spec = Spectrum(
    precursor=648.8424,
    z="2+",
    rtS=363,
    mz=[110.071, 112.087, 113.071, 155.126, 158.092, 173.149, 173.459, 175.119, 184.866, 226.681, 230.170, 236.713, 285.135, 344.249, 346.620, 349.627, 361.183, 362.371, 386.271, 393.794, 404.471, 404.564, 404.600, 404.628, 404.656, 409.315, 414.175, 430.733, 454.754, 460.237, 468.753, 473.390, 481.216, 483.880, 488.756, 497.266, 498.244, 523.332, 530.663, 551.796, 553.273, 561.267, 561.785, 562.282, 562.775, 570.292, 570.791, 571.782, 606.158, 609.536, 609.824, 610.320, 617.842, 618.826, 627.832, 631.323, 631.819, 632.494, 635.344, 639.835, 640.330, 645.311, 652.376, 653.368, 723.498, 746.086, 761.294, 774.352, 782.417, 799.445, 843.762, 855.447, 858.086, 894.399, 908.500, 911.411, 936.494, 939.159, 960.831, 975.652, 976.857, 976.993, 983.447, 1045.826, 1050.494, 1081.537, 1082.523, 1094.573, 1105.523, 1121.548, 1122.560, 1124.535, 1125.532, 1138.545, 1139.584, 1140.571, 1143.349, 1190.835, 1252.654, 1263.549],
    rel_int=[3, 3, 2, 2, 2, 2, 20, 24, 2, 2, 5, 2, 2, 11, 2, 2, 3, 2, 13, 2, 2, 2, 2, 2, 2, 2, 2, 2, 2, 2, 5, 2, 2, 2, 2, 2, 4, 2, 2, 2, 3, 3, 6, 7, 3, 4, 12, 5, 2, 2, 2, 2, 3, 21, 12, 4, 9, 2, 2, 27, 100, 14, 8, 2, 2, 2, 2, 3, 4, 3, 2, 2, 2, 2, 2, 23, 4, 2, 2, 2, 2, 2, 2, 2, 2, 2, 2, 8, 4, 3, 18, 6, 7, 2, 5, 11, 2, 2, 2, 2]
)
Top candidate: (+229.16)-RHEFHGER
Conf.: 99%
Runners-up: none
Mods: a TMT 6/10/11-plex tag on the N-terminus; Precursor error: +1.3 ppm; Bond coverage: 7 of 7; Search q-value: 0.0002; Neutral mass: 1295.670 Da; Order taken from the database: none
Fragment assignments: imm(H) at 110.071, imm(R-17) at 112.087, y(1)-17 at 158.092, y(1) at 175.119, intact tag at 230.170, int(FH) at 285.135, y(3) at 361.183, b(1) at 386.271, int(HEF) at 414.175, b(5)-17^2+ at 460.237, b(5)^2+ at 468.753, y(4)-17 at 481.216, b(6)-17^2+ at 488.756, b(6)^2+ at 497.266, y(4) at 498.244, b(2) at 523.332, b(7)-17^2+ at 553.273, b(7)^2+ at 561.785, b(7)^2+ iso1 at 562.282, b(3)-17 at 635.344, precursor-18^2+ at 639.835, precursor-17^2+ at 640.330, y(5) at 645.311, b(3) at 652.376, y(6) at 774.352, b(4)-17 at 782.417, b(4) at 799.445, a(5) at 908.500, y(7) at 911.411, b(5) at 936.494, a(7) at 1094.573, b(7) at 1122.560

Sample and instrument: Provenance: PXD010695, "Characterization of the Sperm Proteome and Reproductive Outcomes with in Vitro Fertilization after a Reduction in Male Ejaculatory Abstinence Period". In terms of species, the sample is from Homo sapiens. Sample conditions: material: sperm from semen; clinical group: normal. The proteins underwent trypsin digestion. Setup: Orbitrap Fusion, HCD.